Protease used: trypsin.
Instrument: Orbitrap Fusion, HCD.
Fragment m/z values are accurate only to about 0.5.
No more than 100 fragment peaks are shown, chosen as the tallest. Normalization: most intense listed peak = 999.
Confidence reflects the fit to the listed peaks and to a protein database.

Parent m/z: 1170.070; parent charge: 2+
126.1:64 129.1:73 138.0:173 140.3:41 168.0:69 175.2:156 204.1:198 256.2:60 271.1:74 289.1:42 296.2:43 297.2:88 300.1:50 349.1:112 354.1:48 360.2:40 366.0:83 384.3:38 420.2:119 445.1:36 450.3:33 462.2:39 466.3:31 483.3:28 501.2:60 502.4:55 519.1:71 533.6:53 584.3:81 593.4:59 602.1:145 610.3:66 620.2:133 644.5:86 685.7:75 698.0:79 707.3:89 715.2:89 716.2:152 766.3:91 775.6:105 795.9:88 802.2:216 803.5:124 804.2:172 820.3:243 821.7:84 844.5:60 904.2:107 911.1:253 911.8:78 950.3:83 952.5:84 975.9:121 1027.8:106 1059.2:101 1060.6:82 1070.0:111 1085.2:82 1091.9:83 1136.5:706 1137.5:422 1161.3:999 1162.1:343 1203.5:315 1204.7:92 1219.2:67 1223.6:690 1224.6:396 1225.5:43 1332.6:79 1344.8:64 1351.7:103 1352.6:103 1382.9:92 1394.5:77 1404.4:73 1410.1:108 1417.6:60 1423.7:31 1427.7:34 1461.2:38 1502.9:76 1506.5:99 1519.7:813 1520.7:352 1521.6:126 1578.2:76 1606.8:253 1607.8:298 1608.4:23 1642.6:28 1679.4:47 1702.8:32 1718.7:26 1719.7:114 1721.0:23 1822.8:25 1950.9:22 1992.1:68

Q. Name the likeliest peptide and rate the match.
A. SNSTETLSPAKSPSSSTGSIASSR (almost certain, 99%)

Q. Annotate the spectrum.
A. 175.2 = y1; 271.1 = b3-H2O; 289.1 = b3; 349.1 = y3; 420.2 = y4; 501.2 = b5-H2O; 519.1 = b5; 602.1 = b6-H2O; 620.2 = b6; 715.2 = b7-H2O; 716.2 = b7-NH3; 802.2 = b8-H2O; 804.2 = y17++; 820.3 = b8; 911.1 = y19++; 952.5 = y10; 975.9 = y20++; 1060.6 = y22-H2O++; 1070.0 = y22++; 1136.5 = y12; 1137.5 = y12 M+1; 1161.3 = precursor-H2O++; 1203.5 = b12; 1204.7 = b12 M+1; 1223.6 = y13; 1224.6 = y13 M+1; 1351.7 = y14; 1352.6 = y14 M+1; 1519.7 = y16; 1520.7 = y16 M+1; 1606.8 = y17; 1607.8 = y17 M+1; 1719.7 = b18